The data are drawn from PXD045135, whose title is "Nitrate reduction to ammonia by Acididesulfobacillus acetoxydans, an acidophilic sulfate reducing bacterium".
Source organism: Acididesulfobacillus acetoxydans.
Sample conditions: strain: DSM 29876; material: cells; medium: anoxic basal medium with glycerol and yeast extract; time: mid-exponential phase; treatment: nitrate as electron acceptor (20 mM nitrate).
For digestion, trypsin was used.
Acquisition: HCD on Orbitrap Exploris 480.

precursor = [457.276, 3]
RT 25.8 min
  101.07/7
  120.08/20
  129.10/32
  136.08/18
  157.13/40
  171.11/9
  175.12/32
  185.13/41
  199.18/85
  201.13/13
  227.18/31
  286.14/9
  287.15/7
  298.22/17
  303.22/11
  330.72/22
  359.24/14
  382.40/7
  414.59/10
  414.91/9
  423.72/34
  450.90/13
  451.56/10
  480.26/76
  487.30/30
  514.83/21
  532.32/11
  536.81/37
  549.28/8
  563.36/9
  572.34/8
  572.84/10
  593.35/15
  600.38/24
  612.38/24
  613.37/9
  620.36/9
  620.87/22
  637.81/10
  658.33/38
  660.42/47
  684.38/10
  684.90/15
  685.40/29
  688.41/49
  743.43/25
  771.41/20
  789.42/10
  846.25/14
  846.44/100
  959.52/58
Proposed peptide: LALILGDEELKR (prob. 99%)
Modified residues: none | Molecular formula: C61H108N16O19 | Calculated mass: 1368.7977 Da | Intensity explained: 49% | Bond coverage: 7 of 11 | Source protein: Histidine--tRNA ligase (hisS, A0A8S0WYW9) | Taxon: Acididesulfobacillus acetoxydans
Matched peaks: y7 (846.44), int LI-CO (199.18), y8++ (480.26), y8 (959.52), b2 (185.13), a2 (157.13), y9++ (536.81), y7++ (423.72), y1 (175.12), int LI (227.18), b3 (298.22), y10++ (593.35), y2 (303.22), y6 (789.42), int LG (171.11), y11-NH3++ (620.36)